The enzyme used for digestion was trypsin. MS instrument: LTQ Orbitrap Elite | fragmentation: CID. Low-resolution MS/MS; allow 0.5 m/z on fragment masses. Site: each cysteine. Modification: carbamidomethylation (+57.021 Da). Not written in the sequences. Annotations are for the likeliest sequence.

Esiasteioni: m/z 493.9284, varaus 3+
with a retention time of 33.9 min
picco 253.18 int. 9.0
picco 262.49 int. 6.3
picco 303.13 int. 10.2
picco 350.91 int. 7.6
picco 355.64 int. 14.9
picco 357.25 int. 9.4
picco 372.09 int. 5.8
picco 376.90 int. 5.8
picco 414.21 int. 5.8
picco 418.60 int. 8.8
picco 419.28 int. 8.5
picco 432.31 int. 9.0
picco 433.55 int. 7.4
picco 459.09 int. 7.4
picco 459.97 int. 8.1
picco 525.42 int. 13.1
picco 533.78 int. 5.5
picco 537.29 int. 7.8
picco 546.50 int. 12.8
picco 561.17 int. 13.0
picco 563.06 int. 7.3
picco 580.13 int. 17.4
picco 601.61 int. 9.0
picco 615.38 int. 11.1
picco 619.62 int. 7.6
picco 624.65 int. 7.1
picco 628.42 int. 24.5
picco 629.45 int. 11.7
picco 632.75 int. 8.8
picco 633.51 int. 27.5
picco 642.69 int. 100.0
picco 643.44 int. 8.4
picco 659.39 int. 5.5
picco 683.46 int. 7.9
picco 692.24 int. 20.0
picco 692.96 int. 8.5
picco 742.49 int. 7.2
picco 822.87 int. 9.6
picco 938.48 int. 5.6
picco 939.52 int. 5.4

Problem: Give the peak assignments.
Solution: 303.13 (y2); 357.25 (b3); 372.09 (y6++); 432.31 (y3); 533.78 (y9++); 628.42 (y5); 629.45 (y5 isotope); 633.51 (y11-H2O++); 642.69 (y11++); 692.24 (y12++); 742.49 (y6); 938.48 (y8)

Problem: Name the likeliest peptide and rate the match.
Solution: PVCGKPVNPVEQR, 0.99

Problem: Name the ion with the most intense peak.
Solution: The ion observed at m/z 642.69 is y11++. It represents the last 11 residues (CGKPVNPVEQR), charge 2+.

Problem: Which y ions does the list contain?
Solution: y2, y3, y5, y6, y8, y9, y11 and y12.

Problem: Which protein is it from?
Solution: Complement C1r subcomponent (C1R, P00736), residues 449 to 461.